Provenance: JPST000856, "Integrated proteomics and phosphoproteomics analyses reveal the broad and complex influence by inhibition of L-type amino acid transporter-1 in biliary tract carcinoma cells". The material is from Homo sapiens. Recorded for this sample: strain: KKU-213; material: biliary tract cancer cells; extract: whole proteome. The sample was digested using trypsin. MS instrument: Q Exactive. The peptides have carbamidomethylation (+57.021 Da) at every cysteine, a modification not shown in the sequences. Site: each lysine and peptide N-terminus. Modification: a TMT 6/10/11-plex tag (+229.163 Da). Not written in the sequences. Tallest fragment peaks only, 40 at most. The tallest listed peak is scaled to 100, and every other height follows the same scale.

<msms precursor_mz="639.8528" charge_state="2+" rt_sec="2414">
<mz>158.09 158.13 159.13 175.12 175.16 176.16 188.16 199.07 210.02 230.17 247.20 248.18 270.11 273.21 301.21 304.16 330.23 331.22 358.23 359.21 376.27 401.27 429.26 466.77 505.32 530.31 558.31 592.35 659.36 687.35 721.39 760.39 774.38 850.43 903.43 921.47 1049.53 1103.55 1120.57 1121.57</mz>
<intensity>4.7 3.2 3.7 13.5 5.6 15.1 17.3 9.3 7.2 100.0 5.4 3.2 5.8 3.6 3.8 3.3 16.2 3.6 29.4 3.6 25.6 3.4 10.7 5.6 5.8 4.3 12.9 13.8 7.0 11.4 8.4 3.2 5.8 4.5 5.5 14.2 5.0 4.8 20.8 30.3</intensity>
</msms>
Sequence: QAEESEK (firm)
Modifications: only the fixed ones
Elemental formula: C48[13C]8H93N11[15N]2O20
Calculated monoisotopic mass: 1277.6869 Da
Precursor mass error: +3.2 ppm
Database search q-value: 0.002
From protein: Glutamyl-tRNA(Gln) amidotransferase subunit A, mitochondrial (QRSL1, Q9H0R6)
Observed mass: 1277.691 Da
Fragment assignments: 230.17 is cleaved tag, 330.23 is a1+, 358.23 is b1+, 376.27 is y1+, 401.27 is a2+, 429.26 is b2+, 505.32 is y2+, 530.31 is a3+, 558.31 is b3+, 592.35 is y3+, 659.36 is a4+, 687.35 is b4+, 721.39 is y4+, 774.38 is b5+, 850.43 is y5+, 903.43 is b6+, 921.47 is y6+